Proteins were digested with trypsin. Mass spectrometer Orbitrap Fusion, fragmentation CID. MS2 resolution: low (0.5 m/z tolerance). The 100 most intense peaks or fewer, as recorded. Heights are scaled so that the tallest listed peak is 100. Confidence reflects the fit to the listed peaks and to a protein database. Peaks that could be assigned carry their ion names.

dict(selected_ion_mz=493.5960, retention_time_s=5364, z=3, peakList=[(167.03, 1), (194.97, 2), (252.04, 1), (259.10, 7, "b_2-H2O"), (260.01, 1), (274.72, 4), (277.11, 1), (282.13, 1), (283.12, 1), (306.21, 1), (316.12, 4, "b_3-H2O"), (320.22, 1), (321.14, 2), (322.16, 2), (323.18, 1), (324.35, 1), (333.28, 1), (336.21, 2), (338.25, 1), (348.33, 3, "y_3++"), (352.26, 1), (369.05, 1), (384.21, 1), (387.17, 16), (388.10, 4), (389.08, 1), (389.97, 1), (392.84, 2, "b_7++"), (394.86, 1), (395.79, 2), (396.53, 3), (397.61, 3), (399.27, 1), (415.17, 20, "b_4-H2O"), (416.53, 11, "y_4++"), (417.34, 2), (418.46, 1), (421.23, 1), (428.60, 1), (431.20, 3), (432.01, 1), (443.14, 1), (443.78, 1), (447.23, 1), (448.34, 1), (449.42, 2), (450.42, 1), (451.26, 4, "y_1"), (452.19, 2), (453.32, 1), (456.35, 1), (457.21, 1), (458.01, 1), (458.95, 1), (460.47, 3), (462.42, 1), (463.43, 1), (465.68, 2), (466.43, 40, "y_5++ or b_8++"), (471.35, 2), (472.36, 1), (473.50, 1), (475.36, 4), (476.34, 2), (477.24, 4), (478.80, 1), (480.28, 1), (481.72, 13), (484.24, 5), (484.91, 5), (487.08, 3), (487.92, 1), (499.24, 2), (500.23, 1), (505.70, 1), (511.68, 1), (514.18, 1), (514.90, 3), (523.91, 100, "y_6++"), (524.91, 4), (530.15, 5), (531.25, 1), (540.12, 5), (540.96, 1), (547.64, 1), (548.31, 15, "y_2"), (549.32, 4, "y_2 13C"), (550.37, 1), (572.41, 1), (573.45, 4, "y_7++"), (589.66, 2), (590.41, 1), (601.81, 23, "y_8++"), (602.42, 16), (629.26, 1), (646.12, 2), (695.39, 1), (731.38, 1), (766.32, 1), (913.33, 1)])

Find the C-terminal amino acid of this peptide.
It is lysine (K).

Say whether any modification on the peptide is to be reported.
Yes, oxidation on M2 and a TMTpro tag on K10.

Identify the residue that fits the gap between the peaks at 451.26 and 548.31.
With a residue mass of 97.05, proline (P) matches the gap of 97.05.

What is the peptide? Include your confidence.
EM(+15.99)GVDVHFPK(+304.21), probability 99%

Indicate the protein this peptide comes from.
Neuroblast differentiation-associated protein AHNAK (AHNAK, Q09666), residues 5677 to 5686.

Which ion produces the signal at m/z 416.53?
m/z 416.53, ion y_4++, the last 4 residues (HFPK), charge 2+.

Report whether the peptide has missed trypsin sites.
Missed sites: 0.